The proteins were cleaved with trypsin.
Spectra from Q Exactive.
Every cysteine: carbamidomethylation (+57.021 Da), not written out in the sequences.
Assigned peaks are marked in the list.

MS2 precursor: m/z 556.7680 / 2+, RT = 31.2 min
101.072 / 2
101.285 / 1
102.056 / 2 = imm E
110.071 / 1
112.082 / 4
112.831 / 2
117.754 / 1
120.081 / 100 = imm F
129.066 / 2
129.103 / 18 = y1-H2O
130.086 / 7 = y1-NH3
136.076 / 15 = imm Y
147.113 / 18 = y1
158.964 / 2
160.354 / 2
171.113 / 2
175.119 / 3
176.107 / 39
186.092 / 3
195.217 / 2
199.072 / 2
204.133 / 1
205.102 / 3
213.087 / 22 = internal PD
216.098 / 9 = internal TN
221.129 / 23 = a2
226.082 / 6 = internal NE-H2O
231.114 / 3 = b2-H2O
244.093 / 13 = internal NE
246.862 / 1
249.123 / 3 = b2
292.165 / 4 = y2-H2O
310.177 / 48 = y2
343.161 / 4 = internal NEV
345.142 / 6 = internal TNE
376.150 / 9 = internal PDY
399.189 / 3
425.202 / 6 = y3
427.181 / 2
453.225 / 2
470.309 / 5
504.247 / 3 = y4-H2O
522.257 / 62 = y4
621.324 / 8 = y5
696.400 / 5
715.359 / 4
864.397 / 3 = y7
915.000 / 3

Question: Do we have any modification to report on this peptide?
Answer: No.

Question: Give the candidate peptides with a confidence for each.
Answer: FTNEVPDYK (confident)

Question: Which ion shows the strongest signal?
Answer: The peak at m/z 120.081 is imm F: the immonium ion of phenylalanine.